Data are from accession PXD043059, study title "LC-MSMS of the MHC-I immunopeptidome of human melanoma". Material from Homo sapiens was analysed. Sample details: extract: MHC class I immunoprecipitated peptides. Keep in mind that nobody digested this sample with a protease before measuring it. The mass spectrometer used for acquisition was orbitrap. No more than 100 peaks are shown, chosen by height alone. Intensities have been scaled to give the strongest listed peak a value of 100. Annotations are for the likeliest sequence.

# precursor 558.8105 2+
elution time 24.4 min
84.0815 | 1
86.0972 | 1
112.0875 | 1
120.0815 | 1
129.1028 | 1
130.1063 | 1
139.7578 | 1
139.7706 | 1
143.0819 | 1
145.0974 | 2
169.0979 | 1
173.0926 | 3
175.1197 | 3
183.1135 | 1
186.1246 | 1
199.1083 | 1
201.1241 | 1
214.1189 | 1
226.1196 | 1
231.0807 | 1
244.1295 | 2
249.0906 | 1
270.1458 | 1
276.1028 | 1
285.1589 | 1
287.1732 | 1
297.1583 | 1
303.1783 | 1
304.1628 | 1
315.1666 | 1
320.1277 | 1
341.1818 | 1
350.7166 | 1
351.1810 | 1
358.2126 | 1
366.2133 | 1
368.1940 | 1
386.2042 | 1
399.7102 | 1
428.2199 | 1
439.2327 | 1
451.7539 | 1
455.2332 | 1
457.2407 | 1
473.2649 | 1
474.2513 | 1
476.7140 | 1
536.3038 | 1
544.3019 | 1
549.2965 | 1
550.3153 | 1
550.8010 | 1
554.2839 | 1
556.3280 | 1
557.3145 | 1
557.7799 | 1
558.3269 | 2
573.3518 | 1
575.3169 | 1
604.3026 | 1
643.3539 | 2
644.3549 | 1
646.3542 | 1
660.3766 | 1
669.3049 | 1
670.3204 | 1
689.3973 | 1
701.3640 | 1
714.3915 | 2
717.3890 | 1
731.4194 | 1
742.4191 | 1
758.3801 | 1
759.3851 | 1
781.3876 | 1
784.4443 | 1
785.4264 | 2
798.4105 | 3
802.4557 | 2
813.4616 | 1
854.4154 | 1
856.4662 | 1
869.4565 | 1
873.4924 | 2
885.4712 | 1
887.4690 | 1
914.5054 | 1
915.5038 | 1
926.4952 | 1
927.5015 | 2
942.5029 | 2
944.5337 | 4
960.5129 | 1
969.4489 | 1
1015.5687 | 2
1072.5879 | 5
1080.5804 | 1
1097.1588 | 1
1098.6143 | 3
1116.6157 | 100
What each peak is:
mz,ion
175.1197,y(1)
304.1628,y(2)
573.3518,y(4)
660.3766,y(5)
731.4194,y(6)
366.2133,y(6)^2
802.4557,y(7)
873.4924,y(8)
944.5337,y(9)
1015.5687,y(10)
173.0926,b(2)
244.1295,b(3)
315.1666,b(4)
386.2042,b(5)
457.2407,b(6)
813.4616,b(9)
942.5029,b(10)
643.3539,y(5)-NH3
714.3915,y(6)-NH3
784.4443,y(7)-H2O
785.4264,y(7)-NH3
856.4662,y(8)-NH3
927.5015,y(9)-NH3
226.1196,b(3)-H2O
297.1583,b(4)-H2O
368.1940,b(5)-H2O
439.2327,b(6)-H2O
145.0974,a(2)
287.1732,a(4)
358.2126,a(5)
914.5054,a(10)
1116.6157,precursor
214.1189,int. AAA
285.1589,int. AAAA
86.0972,immonium L/I
112.0875,immonium R-NH3
644.3549,y(5)-NH3 13C
915.5038,a(10) 13C
Sequences that fit:
- TAAAAASIRER 99%
Elemental formula: C45H81N17O16
Monoisotopic mass: 1115.6047 Da
Mass error: +1.5 ppm
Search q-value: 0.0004
Taxon: Homo sapiens
Observed mass: 1115.606 Da